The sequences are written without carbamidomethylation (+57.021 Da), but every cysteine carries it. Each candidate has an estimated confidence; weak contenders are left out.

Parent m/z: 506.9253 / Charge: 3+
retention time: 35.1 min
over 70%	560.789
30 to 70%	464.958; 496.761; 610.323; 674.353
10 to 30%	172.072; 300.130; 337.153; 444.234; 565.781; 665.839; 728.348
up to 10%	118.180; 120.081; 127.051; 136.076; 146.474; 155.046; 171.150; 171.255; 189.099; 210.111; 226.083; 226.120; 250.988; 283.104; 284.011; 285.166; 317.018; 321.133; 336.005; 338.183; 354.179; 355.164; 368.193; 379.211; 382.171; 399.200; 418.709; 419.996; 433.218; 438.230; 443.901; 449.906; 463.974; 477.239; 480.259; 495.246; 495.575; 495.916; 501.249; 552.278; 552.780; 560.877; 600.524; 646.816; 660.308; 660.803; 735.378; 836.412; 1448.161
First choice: GNQVQRPQMTFGR
Confidence: very strong, 99%
Modified residues: none
Elemental formula: C63H103N23O19S
Calculated monoisotopic mass: 1517.7521 Da
Error: +1.3 ppm
Share of listed intensity explained: 64%
Precursor neutral mass: 1517.754 Da
Peak identities: imm F = 120.08; b2-NH3+ = 155.05; b2+ = 172.07; int(PQ) = 226.12; b3-NH3+ = 283.10; int(QR) = 285.17; b3+ = 300.13; y3+ = 379.21; b4-NH3+ = 382.17; b4+ = 399.20; y7++ = 418.71; y11+++ = 449.91; y4+ = 480.26; y8++ = 496.76; parent-NH3+++ = 501.25; y9-NH3++ = 552.28; y9-NH3++ isotope = 552.78; y9++ = 560.79; y10++ = 610.32; y11-NH3++ = 665.84; y11++ = 674.35; y7+ = 836.41

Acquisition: Source organism: Homo sapiens. Proteolysis was carried out with trypsin. Fragmentation method: HCD.